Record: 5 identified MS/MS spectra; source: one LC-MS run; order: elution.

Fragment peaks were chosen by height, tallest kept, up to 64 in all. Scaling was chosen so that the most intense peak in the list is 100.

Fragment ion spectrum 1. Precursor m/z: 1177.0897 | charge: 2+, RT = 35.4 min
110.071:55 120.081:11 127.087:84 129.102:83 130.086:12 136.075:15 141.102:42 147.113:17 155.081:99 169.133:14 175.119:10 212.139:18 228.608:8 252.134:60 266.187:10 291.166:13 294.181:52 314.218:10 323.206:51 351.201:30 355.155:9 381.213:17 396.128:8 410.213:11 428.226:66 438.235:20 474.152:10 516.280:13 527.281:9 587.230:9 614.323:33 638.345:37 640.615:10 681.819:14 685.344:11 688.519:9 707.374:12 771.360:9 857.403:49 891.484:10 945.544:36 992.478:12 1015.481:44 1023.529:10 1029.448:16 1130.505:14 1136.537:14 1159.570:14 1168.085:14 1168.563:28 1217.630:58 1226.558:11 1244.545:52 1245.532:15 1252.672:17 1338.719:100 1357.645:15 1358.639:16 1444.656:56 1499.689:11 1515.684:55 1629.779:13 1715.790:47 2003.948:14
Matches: {"GPPVSSLSLASLNTGDNESVHSGK": "99%"}
Molecular formula: C98H161N29O38
Calculated monoisotopic mass: 2352.1557 Da
From protein: Calmodulin-regulated spectrin-associated protein 2 (CAMSAP2, Q08AD1)
Residues: 1283-1306
Peak labels: 147.11 y1; 291.17 y3; 428.23 y4; 614.32 y6; 857.40 y8; 1029.45 y10; 1130.51 y11; 1244.55 y12; 1357.65 y13; 1444.66 y14; 1515.68 y15; 1715.79 y17; 155.08 b2; 252.13 b3; 351.20 b4; 438.24 b5; 638.35 b7; 129.10 y1-H2O; 130.09 y1-NH3; 410.21 y4-H2O; 1226.56 y12-H2O; 707.37 b8-H2O; 891.48 b10-H2O; 127.09 a2; 323.21 a4; 1168.09 prec-H2O^2+; 1168.56 prec-NH3^2+; 294.18 internal PPV; 381.21 internal PPVS; 110.07 imm H; 1358.64 y13 iso1

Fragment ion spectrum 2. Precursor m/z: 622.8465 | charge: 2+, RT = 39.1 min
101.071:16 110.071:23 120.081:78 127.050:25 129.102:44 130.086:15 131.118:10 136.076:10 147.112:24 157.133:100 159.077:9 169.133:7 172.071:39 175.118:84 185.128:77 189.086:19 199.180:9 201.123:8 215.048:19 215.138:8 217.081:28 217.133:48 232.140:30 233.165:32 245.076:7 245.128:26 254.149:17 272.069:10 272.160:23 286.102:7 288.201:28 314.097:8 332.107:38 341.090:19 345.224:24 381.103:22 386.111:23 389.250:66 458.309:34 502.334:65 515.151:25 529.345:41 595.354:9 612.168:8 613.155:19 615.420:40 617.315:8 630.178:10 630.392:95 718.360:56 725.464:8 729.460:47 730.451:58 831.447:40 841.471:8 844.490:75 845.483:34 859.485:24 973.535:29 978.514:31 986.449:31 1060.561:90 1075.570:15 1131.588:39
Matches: {"LASEDVTALLGR": "99%"}
Molecular formula: C53H93N15O19
Calculated monoisotopic mass: 1243.6772 Da
From protein: Lysine-specific demethylase 5C (KDM5C, P41229)
Residues: 1296-1307
Peak labels: 175.12 y1; 232.14 y2; 345.22 y3; 458.31 y4; 529.35 y5; 630.39 y6; 729.46 y7; 844.49 y8; 973.54 y9; 1060.56 y10; 185.13 b2; 272.16 b3; 254.15 b3-H2O; 157.13 a2; 314.10 internal SED-H2O; 332.11 internal SED

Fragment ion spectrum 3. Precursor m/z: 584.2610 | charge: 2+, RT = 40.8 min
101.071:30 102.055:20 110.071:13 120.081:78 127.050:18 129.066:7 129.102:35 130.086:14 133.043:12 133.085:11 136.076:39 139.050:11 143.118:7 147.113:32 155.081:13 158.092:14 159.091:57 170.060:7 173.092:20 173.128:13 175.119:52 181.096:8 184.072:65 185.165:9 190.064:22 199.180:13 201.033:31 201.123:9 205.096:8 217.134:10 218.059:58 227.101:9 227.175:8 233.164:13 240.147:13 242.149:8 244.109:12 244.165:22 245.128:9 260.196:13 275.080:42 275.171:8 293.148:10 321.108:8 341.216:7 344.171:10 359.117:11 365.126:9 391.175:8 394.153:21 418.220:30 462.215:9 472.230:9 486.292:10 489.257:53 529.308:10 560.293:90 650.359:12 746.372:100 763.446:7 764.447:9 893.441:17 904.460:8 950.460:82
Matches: {"GC[Carbamidomethyl]GFWAAGWR": "99%"}
Molecular formula: C54H70N16O12S
Calculated monoisotopic mass: 1166.5080 Da
From protein: Pre-mRNA-processing-splicing factor 8 (PRPF8, Q6P2Q9)
Residues: 626-635
Peak labels: 175.12 y1; 418.22 y3; 489.26 y4; 560.29 y5; 746.37 y6; 893.44 y7; 950.46 y8; 218.06 b2; 275.08 b3; 158.09 y1-NH3; 344.17 y2-NH3; 472.23 y4-NH3; 190.06 a2; 101.07 internal AG-CO; 129.07 internal AG; 205.10 internal GF; 244.11 internal GW; 365.13 internal C[Carbamidomethyl]GF; 391.18 internal GFW; 462.22 internal GFWA; 120.08 imm F; 133.04 imm C(cam); 159.09 imm W

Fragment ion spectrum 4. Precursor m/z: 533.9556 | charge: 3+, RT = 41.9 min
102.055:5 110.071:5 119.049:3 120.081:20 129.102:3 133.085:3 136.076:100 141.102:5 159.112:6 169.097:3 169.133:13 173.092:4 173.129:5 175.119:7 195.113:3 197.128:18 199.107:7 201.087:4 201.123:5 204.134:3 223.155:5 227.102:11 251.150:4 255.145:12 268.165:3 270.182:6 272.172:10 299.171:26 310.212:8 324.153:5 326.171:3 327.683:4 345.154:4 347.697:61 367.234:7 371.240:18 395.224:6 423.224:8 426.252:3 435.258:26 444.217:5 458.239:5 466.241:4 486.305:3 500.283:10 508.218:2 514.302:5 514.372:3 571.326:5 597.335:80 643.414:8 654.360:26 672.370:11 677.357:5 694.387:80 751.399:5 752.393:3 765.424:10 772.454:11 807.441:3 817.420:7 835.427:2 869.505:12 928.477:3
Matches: {"PVLGFGTYAPPEVPR": "99%"}
Molecular formula: C76H114N18O20
Calculated monoisotopic mass: 1598.8457 Da
Peak labels: 175.12 y1; 272.17 y2; 371.24 y3; 500.28 y4; 597.34 y5; 299.17 y5^2+; 694.39 y6; 347.70 y6^2+; 765.42 y7; 197.13 b2; 310.21 b3; 367.23 b4; 514.30 b5; 571.33 b6; 672.37 b7; 835.43 b8; 255.15 y2-NH3; 677.36 y6-NH3; 654.36 b7-H2O; 817.42 b8-H2O; 169.13 a2; 486.31 a5; 807.44 a8; 141.10 internal AP-CO; 169.10 internal AP; 195.11 internal PP; 199.11 internal PE-CO; 227.10 internal PE; 270.18 internal VLG; 324.15 internal PPE; 326.17 internal PEV; 423.22 internal PPEV; 102.06 imm E; 120.08 imm F; 136.08 imm Y

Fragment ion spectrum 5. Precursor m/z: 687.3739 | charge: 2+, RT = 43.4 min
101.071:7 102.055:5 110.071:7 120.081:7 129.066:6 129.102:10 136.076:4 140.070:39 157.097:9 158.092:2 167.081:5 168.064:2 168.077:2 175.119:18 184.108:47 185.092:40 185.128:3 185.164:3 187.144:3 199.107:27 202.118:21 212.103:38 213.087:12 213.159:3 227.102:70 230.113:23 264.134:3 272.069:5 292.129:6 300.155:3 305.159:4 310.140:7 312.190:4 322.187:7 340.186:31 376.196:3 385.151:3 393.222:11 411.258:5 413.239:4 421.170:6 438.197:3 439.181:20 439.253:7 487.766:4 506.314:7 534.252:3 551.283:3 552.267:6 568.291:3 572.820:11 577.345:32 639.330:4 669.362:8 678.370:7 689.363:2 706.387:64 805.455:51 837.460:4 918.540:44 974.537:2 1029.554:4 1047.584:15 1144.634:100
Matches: {"QTPELVEALAFR": "99%"}
Molecular formula: C62H100N16O19
Calculated monoisotopic mass: 1372.7351 Da
From protein: Constitutive coactivator of PPAR-gamma-like protein 1 (FAM120A, Q9NZB2)
Residues: 654-665
Peak labels: 175.12 y1; 322.19 y2; 393.22 y3; 577.35 y5; 706.39 y6; 805.46 y7; 918.54 y8; 1047.58 y9; 1144.63 y10; 572.82 y10^2+; 230.11 b2; 158.09 y1-NH3; 305.16 y2-NH3; 376.20 y3-NH3; 689.36 y6-NH3; 212.10 b2-H2O; 213.09 b2-NH3; 310.14 b3-NH3; 438.20 b4-H2O; 439.18 b4-NH3; 551.28 b5-H2O; 552.27 b5-NH3; 101.07 a1; 202.12 a2; 678.37 prec-H2O^2+; 185.13 internal AL; 185.16 internal LV-CO; 199.11 internal TP; 213.16 internal LV; 227.10 internal PE; 300.16 internal VEA; 340.19 internal PEL; 413.24 internal LVEA; 439.25 internal PELV; 639.33 internal PELVEA; 102.06 imm E; 120.08 imm F

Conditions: Origin (species): Homo sapiens. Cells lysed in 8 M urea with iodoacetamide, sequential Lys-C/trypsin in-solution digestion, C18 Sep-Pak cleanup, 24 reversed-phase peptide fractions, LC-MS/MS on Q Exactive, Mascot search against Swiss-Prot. Sample conditions: run type: fraction series; strain: HCCLM3; material: cells; health: hepatocellular carcinoma; method: Q Exactive, data-dependent LC-MS/MS. Fragmentation: HCD.